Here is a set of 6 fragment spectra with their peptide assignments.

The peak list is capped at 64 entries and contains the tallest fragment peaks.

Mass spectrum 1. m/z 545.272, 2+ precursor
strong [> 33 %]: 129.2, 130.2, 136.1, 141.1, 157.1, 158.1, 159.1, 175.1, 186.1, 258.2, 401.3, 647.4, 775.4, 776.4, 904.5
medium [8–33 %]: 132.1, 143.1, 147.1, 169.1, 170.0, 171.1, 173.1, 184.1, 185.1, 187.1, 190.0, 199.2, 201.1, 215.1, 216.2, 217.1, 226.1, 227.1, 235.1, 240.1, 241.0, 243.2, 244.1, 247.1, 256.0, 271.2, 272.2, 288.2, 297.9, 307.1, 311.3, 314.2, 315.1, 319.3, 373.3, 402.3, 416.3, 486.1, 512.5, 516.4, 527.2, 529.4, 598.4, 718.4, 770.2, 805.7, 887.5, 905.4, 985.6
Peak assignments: 157.1 -> y1-H2O, 158.1 -> a2, 169.1 -> b2-NH3, 175.1 -> y1, 186.1 -> b2, 271.2 -> y2-NH3, 288.2 -> y2, 315.1 -> b3, 401.3 -> y3, 402.3 -> y3 13C, 516.4 -> y4, 647.4 -> y5, 718.4 -> y6, 775.4 -> y7, 776.4 -> y7 13C, 887.5 -> y8-NH3 or a9, 904.5 -> y8, 905.4 -> y8 13C
Candidate sequences:
1) NAEGAMDLLR (almost certain)
Modifications: none | Explained intensity: 43% | Observed mass: 1088.529 Da

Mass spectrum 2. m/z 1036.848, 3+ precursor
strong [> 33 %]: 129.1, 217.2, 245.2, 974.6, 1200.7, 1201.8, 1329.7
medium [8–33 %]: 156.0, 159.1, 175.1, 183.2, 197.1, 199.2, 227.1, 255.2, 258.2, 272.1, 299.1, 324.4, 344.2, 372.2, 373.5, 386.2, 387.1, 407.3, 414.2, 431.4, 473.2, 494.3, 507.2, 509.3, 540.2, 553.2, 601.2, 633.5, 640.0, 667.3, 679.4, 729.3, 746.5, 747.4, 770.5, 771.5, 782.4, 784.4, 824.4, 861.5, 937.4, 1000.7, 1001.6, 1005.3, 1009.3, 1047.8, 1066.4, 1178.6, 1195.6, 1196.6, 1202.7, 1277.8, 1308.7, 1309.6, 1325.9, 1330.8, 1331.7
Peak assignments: 175.1 -> y1, 414.2 -> b3, 431.4 -> y3, 601.2 -> y15+++ or y10++, 633.5 -> y5, 679.4 -> b6, 746.5 -> y6, 747.4 -> y6 13C, 861.5 -> y7, 937.4 -> b8 or y24+++, 974.6 -> y8, 1066.4 -> b9, 1195.6 -> b10, 1196.6 -> b10 13C, 1200.7 -> y10, 1201.8 -> y10 13C, 1308.7 -> b11, 1309.6 -> b11 13C, 1329.7 -> y11, 1330.8 -> y11 13C
Candidate sequences:
1) WINAGHEEEELKPFVEPELDISDQKR (almost certain)
Modifications: none | Explained intensity: 40% | Observed mass: 3107.522 Da

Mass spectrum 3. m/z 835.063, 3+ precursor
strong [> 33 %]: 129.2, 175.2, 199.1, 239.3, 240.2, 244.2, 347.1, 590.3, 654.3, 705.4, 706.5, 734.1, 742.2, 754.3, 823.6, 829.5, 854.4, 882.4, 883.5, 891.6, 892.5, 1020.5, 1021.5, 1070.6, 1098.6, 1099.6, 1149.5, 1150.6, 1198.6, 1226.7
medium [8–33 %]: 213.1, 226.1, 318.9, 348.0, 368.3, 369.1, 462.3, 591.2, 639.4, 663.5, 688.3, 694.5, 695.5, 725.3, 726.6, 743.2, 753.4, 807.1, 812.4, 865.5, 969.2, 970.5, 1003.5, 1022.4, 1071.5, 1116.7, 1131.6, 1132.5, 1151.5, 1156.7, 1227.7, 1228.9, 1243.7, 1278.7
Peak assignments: 129.2 -> a1, 175.2 -> y1, 226.1 -> a2, 347.1 -> y3, 462.3 -> y4, 590.3 -> y5, 591.2 -> y5 13C, 639.4 -> y10++, 654.3 -> b6, 694.5 -> y11-H2O++, 705.4 -> y6, 742.2 -> b13++, 753.4 -> b7, 807.1 -> b14++, 865.5 -> b8-NH3, 882.4 -> b8, 883.5 -> b8 13C, 891.6 -> y7, 969.2 -> y16++, 1003.5 -> y8-NH3, 1020.5 -> y8, 1098.6 -> b10, 1099.6 -> b10 13C, 1116.7 -> y19-H2O++, 1131.6 -> y9-H2O, 1132.5 -> y9-H2O 13C, 1149.5 -> y9, 1150.6 -> y9 13C, 1226.7 -> b11, 1227.7 -> b11 13C
Candidate sequences:
1) RPQANSVESEQKEEWDKDTAR (almost certain)
Modifications: none | Explained intensity: 55% | Observed mass: 2502.167 Da

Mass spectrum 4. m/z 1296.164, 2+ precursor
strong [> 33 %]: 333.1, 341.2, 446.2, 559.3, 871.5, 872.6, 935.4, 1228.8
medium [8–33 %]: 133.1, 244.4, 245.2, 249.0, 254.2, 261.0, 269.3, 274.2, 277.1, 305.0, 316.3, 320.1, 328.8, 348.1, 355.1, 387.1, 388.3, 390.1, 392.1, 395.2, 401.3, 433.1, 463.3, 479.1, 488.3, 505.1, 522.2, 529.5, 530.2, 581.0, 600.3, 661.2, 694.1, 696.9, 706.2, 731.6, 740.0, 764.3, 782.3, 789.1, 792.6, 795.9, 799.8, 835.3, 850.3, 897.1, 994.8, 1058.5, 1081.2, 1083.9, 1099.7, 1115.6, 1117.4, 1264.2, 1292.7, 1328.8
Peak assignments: 305.0 -> a3, 333.1 -> b3, 446.2 -> b4, 488.3 -> y4-NH3, 505.1 -> y4, 559.3 -> b5, 706.2 -> b6, 935.4 -> y8, 1292.7 -> y11
Candidate sequences:
1) DGC(cam)LLFGQVPLVEIDGM(ox)LLTQTR (highly likely)
Modifications: carbamidomethylation on C3 and oxidation on M17 | Explained intensity: 27% | Observed mass: 2590.313 Da

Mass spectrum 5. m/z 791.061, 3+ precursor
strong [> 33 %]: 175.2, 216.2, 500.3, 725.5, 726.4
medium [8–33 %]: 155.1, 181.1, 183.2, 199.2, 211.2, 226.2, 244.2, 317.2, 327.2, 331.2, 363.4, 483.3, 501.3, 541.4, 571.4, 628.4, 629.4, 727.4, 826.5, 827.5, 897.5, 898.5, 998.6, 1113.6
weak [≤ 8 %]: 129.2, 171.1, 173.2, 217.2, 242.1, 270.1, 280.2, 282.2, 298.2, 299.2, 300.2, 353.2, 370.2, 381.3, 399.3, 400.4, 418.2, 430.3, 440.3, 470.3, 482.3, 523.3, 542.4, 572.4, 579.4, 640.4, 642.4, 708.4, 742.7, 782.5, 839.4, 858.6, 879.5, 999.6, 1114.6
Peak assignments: 175.2 -> y1, 199.2 -> b2-NH3, 216.2 -> b2, 300.2 -> b3-NH3, 317.2 -> b3, 363.4 -> y7++, 482.3 -> y4-H2O, 483.3 -> y4-NH3, 500.3 -> y4, 501.3 -> y4 13C, 571.4 -> y5, 628.4 -> y6, 629.4 -> y6 13C, 725.5 -> y7, 726.4 -> y7 13C, 826.5 -> y8, 827.5 -> y8 13C, 839.4 -> b9-H2O, 897.5 -> y9, 898.5 -> y9 13C, 998.6 -> y10, 999.6 -> y10 13C, 1113.6 -> y11, 1114.6 -> y11 13C
Candidate sequences:
1) SQTPLSTAAVSSQDTATPGAPLDR (almost certain)
Modifications: none | Explained intensity: 65% | Observed mass: 2370.161 Da

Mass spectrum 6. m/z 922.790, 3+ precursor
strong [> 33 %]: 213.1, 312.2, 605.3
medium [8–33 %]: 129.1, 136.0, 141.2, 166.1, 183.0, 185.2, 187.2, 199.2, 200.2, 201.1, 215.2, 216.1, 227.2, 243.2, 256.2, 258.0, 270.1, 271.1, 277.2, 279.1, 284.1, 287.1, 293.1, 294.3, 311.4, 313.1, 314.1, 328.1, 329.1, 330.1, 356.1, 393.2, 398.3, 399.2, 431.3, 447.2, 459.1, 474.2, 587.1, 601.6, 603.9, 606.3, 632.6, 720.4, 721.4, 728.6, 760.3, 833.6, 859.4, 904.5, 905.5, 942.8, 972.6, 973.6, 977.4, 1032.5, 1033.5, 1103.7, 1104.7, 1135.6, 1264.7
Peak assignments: 136.0 -> immonium Y, 185.2 -> a2, 213.1 -> b2, 270.1 -> b3, 277.2 -> y2-NH3, 393.2 -> y3, 605.3 -> y5, 606.3 -> y5 13C, 720.4 -> y6, 721.4 -> y6 13C, 833.6 -> y7, 859.4 -> b8, 904.5 -> y8, 905.5 -> y8 13C, 972.6 -> b9, 973.6 -> b9 13C, 1032.5 -> y10, 1033.5 -> y10 13C, 1103.7 -> y11, 1135.6 -> b10, 1264.7 -> b11
Candidate sequences:
1) VLGAEEMELYELSQAAGAAIDPDVFK (almost certain)
Modifications: none | Explained intensity: 44% | Observed mass: 2765.348 Da

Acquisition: Sample organism: Rattus norvegicus. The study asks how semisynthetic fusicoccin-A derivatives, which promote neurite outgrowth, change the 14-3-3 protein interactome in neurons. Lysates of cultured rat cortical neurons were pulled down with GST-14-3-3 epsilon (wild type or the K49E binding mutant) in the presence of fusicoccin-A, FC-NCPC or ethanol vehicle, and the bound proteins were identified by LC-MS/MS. The peptides result from digestion with trypsin. Recorded on Orbitrap Fusion. Expect fragment mass errors of up to 0.5 m/z.